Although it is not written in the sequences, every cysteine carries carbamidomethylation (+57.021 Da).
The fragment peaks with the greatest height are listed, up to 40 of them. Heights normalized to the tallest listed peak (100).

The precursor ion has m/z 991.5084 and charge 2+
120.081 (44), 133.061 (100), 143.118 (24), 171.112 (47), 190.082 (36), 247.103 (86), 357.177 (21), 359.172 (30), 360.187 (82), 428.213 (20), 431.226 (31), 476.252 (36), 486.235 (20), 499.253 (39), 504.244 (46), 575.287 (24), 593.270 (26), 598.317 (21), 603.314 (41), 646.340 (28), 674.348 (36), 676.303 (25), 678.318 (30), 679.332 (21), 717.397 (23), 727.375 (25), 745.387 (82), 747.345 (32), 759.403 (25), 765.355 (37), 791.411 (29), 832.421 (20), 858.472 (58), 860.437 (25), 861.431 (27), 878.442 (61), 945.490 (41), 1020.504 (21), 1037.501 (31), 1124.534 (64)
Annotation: 133.061 y1, 190.082 y2, 247.103 y3, 360.187 y4, 431.226 y5, 1037.501 y10, 1124.534 y11, 171.112 b2, 357.177 b4, 504.244 b5, 603.314 b6, 674.348 b7, 745.387 b8, 858.472 b9, 486.235 b5-H2O, 727.375 b8-H2O, 143.118 a2, 476.252 a5, 717.397 a8, 359.172 internal-PFN, 120.081 immonium F
Best candidate: GLEGFVAAISPFNFTAIGGN 0.99
Modified residues: none
Calculated mass: 1980.9945 Da
Mass error: +3.9 ppm
Share of listed intensity explained: 64%
Bond coverage: 13 of 19
Organism: Homo sapiens
Neutral mass: 1981.002 Da
Residues the ladder does not order: G1-L2, E3-G4, P11-T15

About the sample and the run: The sample was sourced from Homo sapiens. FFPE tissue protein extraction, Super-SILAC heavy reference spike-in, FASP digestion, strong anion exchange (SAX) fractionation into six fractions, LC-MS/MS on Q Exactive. Experimental condition: material: prostate tissue (FFPE radical prostatectomy); extract: whole cell protein extract, SAX fractionated; method: Super-SILAC spike-in reference, Q Exactive. Spectra were acquired by HCD fragmentation.